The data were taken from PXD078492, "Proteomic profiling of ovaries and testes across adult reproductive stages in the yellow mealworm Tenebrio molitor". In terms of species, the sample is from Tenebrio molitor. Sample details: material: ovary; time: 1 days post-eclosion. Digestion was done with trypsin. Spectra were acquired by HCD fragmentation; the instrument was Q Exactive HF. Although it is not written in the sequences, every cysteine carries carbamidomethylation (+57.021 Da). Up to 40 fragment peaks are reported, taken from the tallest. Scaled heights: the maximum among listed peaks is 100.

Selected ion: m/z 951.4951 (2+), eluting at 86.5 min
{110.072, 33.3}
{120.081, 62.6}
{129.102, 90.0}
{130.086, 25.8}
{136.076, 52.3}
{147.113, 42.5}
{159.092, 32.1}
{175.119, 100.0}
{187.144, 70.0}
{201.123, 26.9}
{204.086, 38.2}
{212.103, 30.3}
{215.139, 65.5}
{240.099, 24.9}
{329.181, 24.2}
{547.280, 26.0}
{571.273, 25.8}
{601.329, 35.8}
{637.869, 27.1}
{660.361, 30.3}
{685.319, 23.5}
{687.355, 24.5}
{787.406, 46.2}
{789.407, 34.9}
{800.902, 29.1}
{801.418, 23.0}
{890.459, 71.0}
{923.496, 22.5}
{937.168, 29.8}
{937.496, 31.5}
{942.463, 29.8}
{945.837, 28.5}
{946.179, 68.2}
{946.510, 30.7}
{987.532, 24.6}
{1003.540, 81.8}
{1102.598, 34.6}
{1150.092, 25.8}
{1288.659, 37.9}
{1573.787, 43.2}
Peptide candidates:
- TINPSTGEVITEIQQGSK | 99%
Chemical formula: C80H136N22O31
Calculated monoisotopic mass: 1900.9742 Da
Mass error: +0.8 ppm
Explained intensity: 47%
Cleavages seen: 10 of 17
Source protein: Aldehyde dehydrogenase domain-containing protein (GEV33_000440, A0A8J6HZJ6)
Protein positions: 140-157
Neutral mass: 1900.976 Da
Peak identities:
129.102	y1-H2O
130.086	y1-NH3
147.113	y1
187.144	a2
215.139	b2
329.181	b3
547.280	y5
571.273	PSTGEV internal
660.361	y6
787.406	y15++
789.407	y7
890.459	y8
1003.540	y9
1102.598	y10
1288.659	y12
1573.787	y15